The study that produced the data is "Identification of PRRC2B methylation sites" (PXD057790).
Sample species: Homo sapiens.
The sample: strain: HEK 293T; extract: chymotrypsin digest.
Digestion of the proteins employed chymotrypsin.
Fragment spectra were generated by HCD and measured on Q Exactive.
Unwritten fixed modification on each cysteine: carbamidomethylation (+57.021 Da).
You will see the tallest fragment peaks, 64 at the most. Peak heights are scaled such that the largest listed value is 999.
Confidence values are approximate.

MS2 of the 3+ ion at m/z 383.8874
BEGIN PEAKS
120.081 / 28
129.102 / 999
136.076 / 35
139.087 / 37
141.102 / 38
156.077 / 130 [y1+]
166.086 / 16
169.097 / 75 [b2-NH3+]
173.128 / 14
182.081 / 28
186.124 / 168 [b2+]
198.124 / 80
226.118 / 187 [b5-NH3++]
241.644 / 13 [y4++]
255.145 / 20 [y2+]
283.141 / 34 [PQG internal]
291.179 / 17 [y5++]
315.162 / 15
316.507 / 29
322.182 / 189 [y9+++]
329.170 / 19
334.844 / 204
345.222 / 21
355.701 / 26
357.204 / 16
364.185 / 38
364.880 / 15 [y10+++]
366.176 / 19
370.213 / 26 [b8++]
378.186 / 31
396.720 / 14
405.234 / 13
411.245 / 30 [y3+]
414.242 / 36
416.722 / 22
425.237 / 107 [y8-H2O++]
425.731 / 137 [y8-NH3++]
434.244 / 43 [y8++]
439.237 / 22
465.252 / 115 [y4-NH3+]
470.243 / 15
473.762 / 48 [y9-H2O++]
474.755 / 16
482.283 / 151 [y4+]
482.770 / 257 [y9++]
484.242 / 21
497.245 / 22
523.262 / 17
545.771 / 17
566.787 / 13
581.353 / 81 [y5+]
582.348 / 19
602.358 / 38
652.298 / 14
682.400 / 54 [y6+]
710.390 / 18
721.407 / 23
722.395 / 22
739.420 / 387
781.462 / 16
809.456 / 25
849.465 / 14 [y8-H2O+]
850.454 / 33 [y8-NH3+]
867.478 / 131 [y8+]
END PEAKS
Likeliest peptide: GKPQGTVARVH
Reliability: 99%
Monoisotopic mass: 1148.6414 Da
Precursor error: -0.9 ppm
Matched intensity: 46%
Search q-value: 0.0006
Measured neutral mass: 1148.640 Da
Residues the ladder does not order: Q4-G5